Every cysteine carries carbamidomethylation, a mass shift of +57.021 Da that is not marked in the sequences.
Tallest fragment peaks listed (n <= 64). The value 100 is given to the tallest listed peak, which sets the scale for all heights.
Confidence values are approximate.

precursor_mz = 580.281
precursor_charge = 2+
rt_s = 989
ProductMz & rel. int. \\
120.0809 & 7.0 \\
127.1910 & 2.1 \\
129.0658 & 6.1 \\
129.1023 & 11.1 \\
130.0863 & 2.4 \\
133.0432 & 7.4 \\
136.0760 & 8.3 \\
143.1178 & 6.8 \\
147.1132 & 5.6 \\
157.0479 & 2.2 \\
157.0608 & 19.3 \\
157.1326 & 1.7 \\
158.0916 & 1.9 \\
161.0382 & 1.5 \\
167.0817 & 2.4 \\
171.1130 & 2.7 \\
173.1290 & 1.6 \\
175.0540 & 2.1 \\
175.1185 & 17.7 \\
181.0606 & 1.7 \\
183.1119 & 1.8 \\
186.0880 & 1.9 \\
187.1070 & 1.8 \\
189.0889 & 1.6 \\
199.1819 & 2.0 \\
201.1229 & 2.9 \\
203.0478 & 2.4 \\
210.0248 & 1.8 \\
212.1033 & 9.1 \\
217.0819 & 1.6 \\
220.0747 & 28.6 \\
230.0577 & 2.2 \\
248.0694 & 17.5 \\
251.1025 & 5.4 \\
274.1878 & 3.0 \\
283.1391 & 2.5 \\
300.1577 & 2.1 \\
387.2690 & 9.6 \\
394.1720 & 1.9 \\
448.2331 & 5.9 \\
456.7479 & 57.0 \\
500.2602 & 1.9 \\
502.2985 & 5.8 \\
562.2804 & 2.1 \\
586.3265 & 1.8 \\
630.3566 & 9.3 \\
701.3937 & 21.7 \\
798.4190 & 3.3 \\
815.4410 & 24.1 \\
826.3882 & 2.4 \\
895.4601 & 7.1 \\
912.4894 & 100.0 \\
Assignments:
y8	912.4894
y8^2	456.7479
a2	220.0747
y7	815.4410
y6	701.3937
y1	175.1185
b2	248.0694
y3	387.2690
y5	630.3566
int. PN	212.1033
a1	133.0432
y8-NH3	895.4601
y8-NH3^2	448.2331
y4	502.2985
y7-NH3	798.4190
y2	274.1878
int. PNA	283.1391
b2-H2O	230.0577
int. NA	186.0880
y1-NH3	158.0916
y9^2	500.2602
Best match: CSPNAQDLVR
P(correct): 0.99
Modifications: only the fixed ones
Matched intensity: 74%
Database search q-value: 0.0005
Observed mass: 1158.547 Da

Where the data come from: Protease for the digest: trypsin. Fragmentation = HCD.